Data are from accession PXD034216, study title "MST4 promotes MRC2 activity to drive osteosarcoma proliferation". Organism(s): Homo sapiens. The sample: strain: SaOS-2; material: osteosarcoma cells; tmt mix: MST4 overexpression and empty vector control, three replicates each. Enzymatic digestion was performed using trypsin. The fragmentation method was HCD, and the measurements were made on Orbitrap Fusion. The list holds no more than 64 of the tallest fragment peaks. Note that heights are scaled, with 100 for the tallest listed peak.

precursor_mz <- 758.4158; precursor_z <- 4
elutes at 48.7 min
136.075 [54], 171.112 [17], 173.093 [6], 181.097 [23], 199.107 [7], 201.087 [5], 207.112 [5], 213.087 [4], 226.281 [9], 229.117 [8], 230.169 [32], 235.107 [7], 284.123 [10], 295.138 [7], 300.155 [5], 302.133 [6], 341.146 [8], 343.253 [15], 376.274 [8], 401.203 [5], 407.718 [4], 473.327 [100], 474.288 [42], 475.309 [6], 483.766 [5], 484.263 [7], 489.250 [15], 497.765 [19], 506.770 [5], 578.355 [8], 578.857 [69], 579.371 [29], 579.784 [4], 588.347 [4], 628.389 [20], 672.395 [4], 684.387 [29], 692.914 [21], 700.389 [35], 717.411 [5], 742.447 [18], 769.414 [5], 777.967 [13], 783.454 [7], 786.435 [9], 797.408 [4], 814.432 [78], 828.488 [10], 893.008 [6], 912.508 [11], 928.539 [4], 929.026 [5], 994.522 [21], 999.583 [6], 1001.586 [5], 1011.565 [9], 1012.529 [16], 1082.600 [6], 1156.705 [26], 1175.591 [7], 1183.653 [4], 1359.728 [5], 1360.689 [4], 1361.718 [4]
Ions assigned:
376.274,y_1
473.327,y_2
588.347,y_3
1156.705,y_6
578.857,y_6(2+)
628.389,y_7(2+)
692.914,y_8(2+)
742.447,y_9(2+)
777.967,y_10(2+)
828.488,y_11(2+)
893.008,y_12(2+)
343.253,b_1
474.288,b_2
700.389,b_4
814.432,b_5
1012.529,b_7
1175.591,b_8
797.408,b_5-NH3
994.522,b_7-H2O
672.395,a_4
786.435,a_5
171.112,internal AV
173.093,internal TA
181.097,internal PT-H2O
199.107,internal PT
201.087,internal AE
207.112,internal YA-CO
213.087,internal DP
229.117,internal VE
235.107,internal YA
284.123,internal AET-H2O
300.155,internal AVE
302.133,internal AET
341.146,internal PEN
401.203,internal ETAV
684.387,internal PNK(tmt)D
136.075,imm(Y)
230.169,tag ion
Candidate: (tmt)-LMPENPTYAETAVEVPNK(tmt)DPK(tmt) (0.99)
Molecular formula: C127[13C]12H223N28[15N]3O41S; Monoisotopic mass: 3029.6352 Da; Explained intensity: 80%; Bond coverage: 16 of 20; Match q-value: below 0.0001; From protein: E3 ubiquitin-protein ligase listerin (LTN1, O94822); Order taken from the database: P3-E4, P6-T7, P16-K18